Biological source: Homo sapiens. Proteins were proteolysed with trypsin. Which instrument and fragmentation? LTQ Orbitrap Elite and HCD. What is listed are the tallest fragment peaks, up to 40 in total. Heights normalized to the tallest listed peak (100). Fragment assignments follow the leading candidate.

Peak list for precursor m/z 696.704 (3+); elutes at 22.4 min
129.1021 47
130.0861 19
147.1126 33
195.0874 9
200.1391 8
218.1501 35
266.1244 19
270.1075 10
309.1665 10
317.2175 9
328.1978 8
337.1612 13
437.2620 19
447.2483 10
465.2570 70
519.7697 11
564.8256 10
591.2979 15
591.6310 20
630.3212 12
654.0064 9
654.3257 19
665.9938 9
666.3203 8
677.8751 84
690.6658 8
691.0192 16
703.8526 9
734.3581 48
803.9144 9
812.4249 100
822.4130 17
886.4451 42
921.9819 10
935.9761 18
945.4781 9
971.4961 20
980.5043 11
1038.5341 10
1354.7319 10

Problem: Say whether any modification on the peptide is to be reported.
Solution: No modifications to list.

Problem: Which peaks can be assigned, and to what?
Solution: 147.1126 y1 +K, 218.1501 y2 +A, 317.2175 y3 +V, 564.8256 y10^2, 1354.7319 y12 +PE, 677.8751 y12^2, 812.4249 y15^2 +PGD, 630.3212 y18^3 +AGH, 980.5043 y19^2 +A, 654.0064 y19^3, 200.1391 b2 +KA, 328.1978 b4 +AG, 465.2570 b5 +H, 734.3581 b8 +PGD, 822.4130 b16^2, 886.4451 b17^2 +Q, 935.9761 b18^2 +V, 971.4961 b19^2 +A, 129.1021 y1-H2O, 130.0861 y1-NH3, 803.9144 y15-NH3^2, 447.2483 b5-H2O, 437.2620 a5, 195.0874 int. GH, 266.1244 int. AGH, 270.1075 int. PGD, 337.1612 int. AAGH

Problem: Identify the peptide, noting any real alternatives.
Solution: KAAGHPGDPESQQRLAQVAK (confident, 99%)